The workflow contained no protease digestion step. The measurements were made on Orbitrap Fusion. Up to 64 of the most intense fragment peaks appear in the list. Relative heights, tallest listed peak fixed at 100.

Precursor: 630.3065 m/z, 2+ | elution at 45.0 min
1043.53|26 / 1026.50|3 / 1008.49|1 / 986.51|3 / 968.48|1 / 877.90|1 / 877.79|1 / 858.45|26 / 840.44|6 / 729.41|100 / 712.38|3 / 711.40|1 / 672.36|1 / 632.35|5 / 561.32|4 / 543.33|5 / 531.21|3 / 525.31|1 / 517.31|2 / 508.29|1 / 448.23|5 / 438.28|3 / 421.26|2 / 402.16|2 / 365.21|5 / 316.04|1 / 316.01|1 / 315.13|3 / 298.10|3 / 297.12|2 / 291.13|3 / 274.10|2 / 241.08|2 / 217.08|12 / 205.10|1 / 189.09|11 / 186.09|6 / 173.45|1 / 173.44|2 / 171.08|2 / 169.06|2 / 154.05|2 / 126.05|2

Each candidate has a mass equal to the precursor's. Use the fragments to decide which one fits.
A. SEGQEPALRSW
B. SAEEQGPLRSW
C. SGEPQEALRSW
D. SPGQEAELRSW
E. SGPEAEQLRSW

(A)

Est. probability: 99%
Labelled peaks:
  186.09 int(GQ)
  189.09 a(2)
  205.10 y(1)
  217.08 b(2)
  274.10 b(3)
  297.12 int(EGQ-H2O)
  315.13 int(EGQ)
  365.21 y(6)++
  402.16 b(4)
  438.28 int(PALR)
  448.23 y(3)
  525.31 int(PALRS)
  531.21 b(5)
  561.32 y(4)
  632.35 y(5)
  711.40 y(6)-H2O
  712.38 y(6)-NH3
  729.41 y(6)
  840.44 y(7)-H2O
  858.45 y(7)
  968.48 b(9)
  986.51 y(8)
  1026.50 y(9)-NH3
  1043.53 y(9)